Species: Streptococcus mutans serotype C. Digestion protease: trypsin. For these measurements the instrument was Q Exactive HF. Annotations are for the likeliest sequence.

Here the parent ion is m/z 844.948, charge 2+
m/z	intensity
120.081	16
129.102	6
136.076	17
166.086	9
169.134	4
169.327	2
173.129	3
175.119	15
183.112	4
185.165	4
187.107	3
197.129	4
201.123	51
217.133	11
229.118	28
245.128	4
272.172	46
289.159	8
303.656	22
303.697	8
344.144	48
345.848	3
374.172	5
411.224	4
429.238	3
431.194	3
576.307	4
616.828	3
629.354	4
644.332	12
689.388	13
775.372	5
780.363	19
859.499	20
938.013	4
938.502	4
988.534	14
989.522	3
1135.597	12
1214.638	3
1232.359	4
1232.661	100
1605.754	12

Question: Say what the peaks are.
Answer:
| m/z | ion |
|---|---|
| 175.119 | y1 |
| 576.307 | y5 |
| 689.388 | y6 |
| 859.499 | y8 |
| 988.534 | y9 |
| 1135.597 | y10 |
| 1232.661 | y11 |
| 616.828 | y11 2+ |
| 229.118 | b2 |
| 344.144 | b3 |
| 245.128 | y2-NH3 |
| 1214.638 | y11-H2O |
| 201.123 | a2 |
| 374.172 | internal PFE |
| 431.194 | internal PFEG |
| 120.081 | imm(F) |

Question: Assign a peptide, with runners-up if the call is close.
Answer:
- DIDIPFEGIISNISR (almost certain)

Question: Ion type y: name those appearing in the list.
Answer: y1, y5, y6, y8, y9, y10 and y11.

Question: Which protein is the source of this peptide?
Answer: UvrABC system protein A (uvrA, P72481), residues 368 to 382.

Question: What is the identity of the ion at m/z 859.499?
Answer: m/z 859.499 is y8: the last 8 residues (GIISNISR), charge 1+.